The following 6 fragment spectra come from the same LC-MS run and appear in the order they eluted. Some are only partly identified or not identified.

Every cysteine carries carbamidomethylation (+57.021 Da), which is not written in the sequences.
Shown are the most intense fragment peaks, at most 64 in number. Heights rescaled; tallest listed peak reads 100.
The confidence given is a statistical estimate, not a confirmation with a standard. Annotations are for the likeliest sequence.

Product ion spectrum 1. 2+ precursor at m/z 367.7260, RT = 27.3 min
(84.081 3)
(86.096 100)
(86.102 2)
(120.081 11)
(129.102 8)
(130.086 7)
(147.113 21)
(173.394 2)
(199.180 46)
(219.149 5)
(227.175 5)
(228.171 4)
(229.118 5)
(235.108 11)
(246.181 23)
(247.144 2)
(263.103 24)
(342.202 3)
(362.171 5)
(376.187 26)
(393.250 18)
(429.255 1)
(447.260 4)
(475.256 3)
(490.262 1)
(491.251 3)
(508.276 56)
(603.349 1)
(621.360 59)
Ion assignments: none
Sequences that fit: unassigned

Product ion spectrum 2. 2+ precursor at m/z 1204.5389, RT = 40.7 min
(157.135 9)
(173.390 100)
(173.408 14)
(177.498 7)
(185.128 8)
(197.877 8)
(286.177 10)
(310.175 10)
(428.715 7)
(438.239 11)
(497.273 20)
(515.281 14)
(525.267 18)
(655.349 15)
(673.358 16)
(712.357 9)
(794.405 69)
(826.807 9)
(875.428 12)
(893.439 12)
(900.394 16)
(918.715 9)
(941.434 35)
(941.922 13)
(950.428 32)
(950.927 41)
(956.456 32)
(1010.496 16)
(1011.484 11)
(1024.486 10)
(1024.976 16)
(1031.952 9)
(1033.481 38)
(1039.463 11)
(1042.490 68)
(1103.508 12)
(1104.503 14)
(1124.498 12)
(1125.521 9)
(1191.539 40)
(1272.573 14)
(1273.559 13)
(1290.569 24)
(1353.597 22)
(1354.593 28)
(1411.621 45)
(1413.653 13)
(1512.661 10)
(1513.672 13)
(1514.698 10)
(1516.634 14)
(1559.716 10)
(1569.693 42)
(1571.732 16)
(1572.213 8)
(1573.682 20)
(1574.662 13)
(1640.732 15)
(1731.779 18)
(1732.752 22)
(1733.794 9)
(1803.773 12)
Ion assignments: none
Sequences that fit: unidentified

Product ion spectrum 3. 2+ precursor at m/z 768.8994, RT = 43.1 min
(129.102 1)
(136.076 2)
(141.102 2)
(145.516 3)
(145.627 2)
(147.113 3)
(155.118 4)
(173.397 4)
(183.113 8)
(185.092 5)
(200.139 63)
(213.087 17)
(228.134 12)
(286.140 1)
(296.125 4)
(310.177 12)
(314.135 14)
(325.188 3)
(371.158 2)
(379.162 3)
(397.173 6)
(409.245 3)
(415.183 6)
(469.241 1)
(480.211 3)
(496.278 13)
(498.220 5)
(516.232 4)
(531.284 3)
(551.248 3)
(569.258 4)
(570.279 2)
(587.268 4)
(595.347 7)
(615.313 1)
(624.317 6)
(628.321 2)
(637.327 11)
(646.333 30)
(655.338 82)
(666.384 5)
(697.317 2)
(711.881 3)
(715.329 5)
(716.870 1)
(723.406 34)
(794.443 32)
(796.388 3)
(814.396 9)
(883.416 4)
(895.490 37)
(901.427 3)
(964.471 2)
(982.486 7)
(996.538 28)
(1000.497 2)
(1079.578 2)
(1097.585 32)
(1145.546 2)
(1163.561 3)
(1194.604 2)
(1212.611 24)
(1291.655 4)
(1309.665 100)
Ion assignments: none
Sequences that fit: no confident match

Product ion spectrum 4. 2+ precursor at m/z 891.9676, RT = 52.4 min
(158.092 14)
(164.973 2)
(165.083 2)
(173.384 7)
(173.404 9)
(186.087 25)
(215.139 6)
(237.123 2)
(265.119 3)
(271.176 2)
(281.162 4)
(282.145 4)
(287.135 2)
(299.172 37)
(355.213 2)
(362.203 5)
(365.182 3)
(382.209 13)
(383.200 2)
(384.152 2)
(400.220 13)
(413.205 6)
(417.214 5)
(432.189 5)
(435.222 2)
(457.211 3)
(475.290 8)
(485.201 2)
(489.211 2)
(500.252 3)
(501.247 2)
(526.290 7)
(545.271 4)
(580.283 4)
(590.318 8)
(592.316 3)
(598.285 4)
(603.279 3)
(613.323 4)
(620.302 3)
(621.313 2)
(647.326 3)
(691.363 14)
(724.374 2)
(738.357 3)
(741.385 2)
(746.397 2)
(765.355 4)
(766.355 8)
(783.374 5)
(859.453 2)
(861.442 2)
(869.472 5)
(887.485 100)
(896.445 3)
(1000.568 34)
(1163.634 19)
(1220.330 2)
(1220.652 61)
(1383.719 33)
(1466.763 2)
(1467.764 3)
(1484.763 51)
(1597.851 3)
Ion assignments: none
Sequences that fit: none found

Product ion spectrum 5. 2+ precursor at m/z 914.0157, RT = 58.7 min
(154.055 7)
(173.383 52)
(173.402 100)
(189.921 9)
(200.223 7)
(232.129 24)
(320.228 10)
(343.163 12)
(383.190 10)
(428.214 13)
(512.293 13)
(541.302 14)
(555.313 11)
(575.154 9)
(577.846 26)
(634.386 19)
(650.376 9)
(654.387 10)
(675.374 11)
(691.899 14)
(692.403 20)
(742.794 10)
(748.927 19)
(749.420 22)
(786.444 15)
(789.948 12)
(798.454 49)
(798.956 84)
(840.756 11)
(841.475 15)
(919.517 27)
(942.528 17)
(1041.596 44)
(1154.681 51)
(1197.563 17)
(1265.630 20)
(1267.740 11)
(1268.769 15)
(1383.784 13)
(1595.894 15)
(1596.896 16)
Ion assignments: none
Sequences that fit: unassigned

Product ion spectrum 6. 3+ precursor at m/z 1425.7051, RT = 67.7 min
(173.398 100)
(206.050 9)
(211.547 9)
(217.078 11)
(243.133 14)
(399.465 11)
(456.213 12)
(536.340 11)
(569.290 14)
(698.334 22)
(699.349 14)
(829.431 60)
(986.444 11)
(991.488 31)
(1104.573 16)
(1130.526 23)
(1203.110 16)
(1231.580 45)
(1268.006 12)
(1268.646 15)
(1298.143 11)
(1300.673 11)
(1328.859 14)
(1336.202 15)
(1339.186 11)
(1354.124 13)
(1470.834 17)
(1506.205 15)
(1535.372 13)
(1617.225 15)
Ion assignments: none
Sequences that fit: not identified

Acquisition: The origin of the sample is Ferrimicrobium acidiphilum DSM 19497. Conditions of this sample: run type: fraction series; strain: DSM 19497; material: cells; fraction: basic reverse phase fraction 12. Digestion of the proteins employed trypsin. Acquisition details: instrument Orbitrap Fusion, fragmentation HCD.